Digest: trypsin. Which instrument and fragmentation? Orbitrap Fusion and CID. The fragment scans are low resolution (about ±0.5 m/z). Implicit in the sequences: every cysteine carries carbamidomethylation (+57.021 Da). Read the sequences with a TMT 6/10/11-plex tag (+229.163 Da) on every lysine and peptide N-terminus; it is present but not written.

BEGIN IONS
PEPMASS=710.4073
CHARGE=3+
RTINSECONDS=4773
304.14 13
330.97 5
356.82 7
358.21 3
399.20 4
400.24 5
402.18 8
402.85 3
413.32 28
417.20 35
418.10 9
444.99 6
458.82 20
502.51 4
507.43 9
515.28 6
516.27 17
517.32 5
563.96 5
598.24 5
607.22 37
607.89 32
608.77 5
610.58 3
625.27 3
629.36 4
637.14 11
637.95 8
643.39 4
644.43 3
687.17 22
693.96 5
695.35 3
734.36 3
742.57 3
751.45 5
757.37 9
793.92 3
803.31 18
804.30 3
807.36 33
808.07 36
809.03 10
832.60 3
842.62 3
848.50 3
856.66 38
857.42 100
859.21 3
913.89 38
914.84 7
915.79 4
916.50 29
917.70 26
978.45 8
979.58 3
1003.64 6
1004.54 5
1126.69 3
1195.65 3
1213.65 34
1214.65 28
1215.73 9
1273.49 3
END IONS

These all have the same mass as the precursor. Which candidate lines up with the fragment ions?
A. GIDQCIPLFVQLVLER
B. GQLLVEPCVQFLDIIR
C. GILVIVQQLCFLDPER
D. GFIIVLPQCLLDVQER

Selected: A, GIDQCIPLFVQLVLER.

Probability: 0.99
Fragment assignments: {"b13++": 857.42, "b14++": 913.89, "y10++": 607.22, "y13++": 808.07, "y3": 417.20, "y10": 1213.65, "b12++": 807.36, "b6": 916.50, "y10 13C": 1214.65, "b10++": 687.17, "b6++": 458.82, "b5": 803.31, "y4": 516.27, "y2": 304.14, "b9++": 637.14, "b7++": 507.43, "y3 13C": 418.10, "y6": 757.37, "y8": 1003.64, "b3": 515.28, "b2": 400.24, "y4 13C": 517.32, "y8 13C": 1004.54, "b8++": 563.96, "y3-H2O": 399.20, "y5": 629.36, "b4": 643.39, "b4-H2O": 625.27, "b8": 1126.69, "b5 13C": 804.30, "y10-H2O": 1195.65}